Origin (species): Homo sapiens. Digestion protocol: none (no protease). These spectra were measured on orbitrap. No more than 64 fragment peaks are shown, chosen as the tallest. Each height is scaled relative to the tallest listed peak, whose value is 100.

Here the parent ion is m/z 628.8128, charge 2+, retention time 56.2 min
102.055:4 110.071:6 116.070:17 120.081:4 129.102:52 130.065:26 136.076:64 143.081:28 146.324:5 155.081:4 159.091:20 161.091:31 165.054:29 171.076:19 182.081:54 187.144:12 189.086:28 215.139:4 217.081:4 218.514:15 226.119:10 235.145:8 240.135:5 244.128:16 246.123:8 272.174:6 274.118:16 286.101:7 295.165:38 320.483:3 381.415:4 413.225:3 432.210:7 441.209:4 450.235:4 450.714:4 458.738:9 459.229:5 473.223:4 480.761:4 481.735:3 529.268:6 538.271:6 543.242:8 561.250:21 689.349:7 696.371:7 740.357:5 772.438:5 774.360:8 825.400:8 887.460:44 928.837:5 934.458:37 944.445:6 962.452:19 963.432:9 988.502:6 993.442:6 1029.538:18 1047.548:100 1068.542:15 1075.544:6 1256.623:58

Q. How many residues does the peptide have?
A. 10 residues long.

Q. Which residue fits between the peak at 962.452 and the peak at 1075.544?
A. They sit 113.092 apart, and that matches leucine or isoleucine (L/I) (residue mass 113.084).

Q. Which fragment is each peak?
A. 102.06 = immonium E; 136.08 = immonium Y; 159.09 = immonium W; 161.09 = a2+; 171.08 = b2-H2O+; 182.08 = y1+; 189.09 = b2+; 286.10 = b3-H2O+; 295.17 = y2+; 432.21 = b4+; 473.22 = b8-NH3++; 481.74 = b8++; 529.27 = b9-H2O++; 538.27 = b9++; 543.24 = b5-H2O+; 561.25 = b5+; 689.35 = b6+; 696.37 = y5+; 825.40 = y6+; 934.46 = a8+; 944.45 = b8-H2O+; 962.45 = b8+; 1047.55 = a9+; 1068.54 = y8+; 1075.54 = b9+; 1256.62 = p+

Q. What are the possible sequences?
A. {"STDKEKSWLY": "99%"}